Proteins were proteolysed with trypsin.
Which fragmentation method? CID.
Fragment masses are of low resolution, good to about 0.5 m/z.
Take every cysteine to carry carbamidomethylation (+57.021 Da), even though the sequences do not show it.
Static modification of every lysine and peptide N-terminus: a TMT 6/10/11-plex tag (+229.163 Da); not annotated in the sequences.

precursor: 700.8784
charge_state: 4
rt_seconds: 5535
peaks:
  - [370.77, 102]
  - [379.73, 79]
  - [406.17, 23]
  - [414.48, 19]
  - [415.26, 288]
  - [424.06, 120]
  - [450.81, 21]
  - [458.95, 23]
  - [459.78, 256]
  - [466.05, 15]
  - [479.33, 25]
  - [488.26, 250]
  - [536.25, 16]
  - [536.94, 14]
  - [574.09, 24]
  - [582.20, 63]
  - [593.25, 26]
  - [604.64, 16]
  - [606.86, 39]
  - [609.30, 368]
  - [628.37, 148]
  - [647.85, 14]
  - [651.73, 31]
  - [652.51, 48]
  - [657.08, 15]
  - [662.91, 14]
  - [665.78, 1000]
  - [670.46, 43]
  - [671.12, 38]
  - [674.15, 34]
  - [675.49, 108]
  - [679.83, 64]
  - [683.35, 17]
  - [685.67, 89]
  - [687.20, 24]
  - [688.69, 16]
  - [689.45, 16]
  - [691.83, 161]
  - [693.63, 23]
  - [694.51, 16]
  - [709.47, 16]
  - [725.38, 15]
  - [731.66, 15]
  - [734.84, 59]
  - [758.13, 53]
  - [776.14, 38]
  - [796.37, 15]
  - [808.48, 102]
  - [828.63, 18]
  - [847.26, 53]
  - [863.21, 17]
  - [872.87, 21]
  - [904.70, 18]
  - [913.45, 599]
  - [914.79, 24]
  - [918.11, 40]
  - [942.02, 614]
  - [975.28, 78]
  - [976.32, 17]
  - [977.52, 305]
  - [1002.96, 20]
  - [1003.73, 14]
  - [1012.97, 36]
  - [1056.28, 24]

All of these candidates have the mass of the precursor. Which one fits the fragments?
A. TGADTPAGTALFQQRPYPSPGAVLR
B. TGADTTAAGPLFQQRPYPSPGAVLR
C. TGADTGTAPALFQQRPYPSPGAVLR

Option B, TGADTTAAGPLFQQRPYPSPGAVLR.

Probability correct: 99%
Fragment assignments:
mz,ion
424.06,b7++
459.78,b8++
488.26,b9++
574.09,b4
606.86,y11++
609.30,y16+++
628.37,y17+++
675.49,b5 or y19+++
734.84,y13++
758.13,b6-H2O
776.14,b6
808.48,y14++
847.26,b7
872.87,b15++
913.45,y16++
942.02,y17++
975.28,b9
976.32,b9 iso1
977.52,y18++
1012.97,y19++
1056.28,y10